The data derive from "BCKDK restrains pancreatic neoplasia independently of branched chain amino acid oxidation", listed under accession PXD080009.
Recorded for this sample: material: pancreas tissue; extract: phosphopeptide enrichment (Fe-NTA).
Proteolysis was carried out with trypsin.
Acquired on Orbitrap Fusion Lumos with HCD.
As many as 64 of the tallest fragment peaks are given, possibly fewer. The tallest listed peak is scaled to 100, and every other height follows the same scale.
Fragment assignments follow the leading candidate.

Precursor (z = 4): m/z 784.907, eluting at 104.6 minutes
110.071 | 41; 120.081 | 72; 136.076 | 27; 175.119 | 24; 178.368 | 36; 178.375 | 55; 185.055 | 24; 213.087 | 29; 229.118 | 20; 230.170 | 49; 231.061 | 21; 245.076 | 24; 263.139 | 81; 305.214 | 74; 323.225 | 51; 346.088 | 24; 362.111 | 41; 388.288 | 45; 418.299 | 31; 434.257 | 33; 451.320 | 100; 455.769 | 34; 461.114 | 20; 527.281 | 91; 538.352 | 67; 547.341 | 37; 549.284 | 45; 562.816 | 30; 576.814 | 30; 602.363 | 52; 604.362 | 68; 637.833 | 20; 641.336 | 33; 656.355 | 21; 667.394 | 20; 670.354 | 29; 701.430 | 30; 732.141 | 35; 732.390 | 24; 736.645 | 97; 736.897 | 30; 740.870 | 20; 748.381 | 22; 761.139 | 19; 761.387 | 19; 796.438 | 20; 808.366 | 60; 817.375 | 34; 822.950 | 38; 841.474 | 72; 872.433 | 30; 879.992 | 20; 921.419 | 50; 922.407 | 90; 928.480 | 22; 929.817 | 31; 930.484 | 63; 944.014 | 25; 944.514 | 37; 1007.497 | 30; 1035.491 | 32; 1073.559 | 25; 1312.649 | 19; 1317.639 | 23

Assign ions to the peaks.
y1+ +K(tmtpro) (451.320), y2+ +S (538.352), y3+ +E (667.394), y4+ +E (796.438), y9++ (822.950), y11++ +EL (944.014), b1+ +(tmtpro)-L (418.299), b2+ +E (547.341), b3+ +G (604.362), b6-H3PO4+ (841.474), cleaved tag (305.214), y11++ 13C (944.514)

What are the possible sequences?
(tmtpro)-LEGPAS(ph)PDVELGK(tmtpro)EETEESK(tmtpro)
Match confidence: 0.99